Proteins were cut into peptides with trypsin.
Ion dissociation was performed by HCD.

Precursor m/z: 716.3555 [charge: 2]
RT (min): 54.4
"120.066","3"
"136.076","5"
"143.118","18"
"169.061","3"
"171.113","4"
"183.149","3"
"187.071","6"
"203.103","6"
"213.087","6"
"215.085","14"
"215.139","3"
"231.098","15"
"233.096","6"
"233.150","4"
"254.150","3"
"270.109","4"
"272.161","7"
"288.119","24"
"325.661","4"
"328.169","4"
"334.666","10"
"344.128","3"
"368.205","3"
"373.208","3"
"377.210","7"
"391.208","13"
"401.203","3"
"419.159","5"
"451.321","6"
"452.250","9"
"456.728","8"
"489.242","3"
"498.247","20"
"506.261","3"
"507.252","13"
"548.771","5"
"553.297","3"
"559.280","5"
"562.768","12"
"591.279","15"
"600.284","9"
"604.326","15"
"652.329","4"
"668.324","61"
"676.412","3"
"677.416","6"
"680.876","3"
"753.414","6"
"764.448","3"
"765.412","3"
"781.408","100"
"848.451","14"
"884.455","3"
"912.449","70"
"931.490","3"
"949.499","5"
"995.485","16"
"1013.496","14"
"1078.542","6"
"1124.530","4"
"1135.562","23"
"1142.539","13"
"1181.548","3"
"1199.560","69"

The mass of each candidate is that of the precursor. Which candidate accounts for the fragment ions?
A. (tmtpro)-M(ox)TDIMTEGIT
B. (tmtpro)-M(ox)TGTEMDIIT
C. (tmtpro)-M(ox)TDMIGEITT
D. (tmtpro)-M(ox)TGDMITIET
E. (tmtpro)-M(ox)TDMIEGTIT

(tmtpro)-M(ox)TDIMTEGIT, listed as A.

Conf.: 99%
Peak labels: 781.408 [b4] | 912.449 [b5] | 1199.560 [b8] | 668.324 [b3] | 288.119 [int(TEG)] | 1135.562 [b8-CH4SO] | 143.118 [int(GI-CO)] | 995.485 [b6-H2O] | 231.098 [int(TE)] | 604.326 [b3-CH4SO] | 848.451 [b5-CH4SO] | 1013.496 [b6] | 215.085 [int(MT-H2O)] | 1142.539 [b7] | 452.250 [b1] | 272.161 [y3-H2O] | 213.087 [int(TE-H2O)] | 1078.542 [b7-CH4SO] | 753.414 [a4] | 233.096 [int(MT)] | 203.103 [int(TE-CO)] | 187.071 [int(EG)] | 419.159 [int(MTEG)] | 949.499 [b6-CH4SO] | 233.150 [y2] | 1124.530 [b7-H2O] | 171.113 [int(GI)] | 270.109 [int(TEG-H2O)] | 884.455 [a5] | 553.297 [b2] | 120.066 [y1] | 1181.548 [b8-H2O] | 215.139 [y2-H2O] | 169.061 [int(EG-H2O)] | 401.203 [y4-H2O]